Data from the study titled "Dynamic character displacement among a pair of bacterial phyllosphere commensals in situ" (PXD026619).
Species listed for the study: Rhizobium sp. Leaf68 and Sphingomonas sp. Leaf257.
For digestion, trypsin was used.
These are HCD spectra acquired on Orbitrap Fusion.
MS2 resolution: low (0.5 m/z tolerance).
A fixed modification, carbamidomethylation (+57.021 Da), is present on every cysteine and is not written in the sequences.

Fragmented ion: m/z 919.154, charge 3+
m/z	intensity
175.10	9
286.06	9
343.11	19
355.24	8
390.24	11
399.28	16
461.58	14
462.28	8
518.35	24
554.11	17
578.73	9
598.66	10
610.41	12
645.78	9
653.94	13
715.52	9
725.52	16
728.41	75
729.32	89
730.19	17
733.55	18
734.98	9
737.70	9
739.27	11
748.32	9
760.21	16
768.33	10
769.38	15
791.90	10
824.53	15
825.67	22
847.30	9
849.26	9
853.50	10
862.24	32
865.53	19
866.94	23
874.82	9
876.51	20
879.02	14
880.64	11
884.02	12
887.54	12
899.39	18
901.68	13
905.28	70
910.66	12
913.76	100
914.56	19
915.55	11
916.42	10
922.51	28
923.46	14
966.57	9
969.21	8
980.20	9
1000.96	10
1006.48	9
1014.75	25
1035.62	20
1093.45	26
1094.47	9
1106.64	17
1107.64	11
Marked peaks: 175.10: y1 +R, 390.24: y4 +SGA, 728.41: y8, 865.53: y9 +H, 922.51: y10 +G, 1035.62: y11 +L, 1106.64: y12 +A, 980.20: y21^2, 1093.45: y23^2 +PE, 729.32: y23^3, 862.24: y27^3, 343.11: b3 +(carb)-ELG, 733.55: b14^2, 825.67: b16^2 +AI, 1014.75: b20^2, 518.35: y6 or y11^2, 769.38: a7 or b15^2, 923.46: y10 isotope, 1107.64: y12 isotope
Interpretation: (carb)-ELGLDPEKVNVNGGAIALGHPIGASGAR (0.80); none of these (0.20)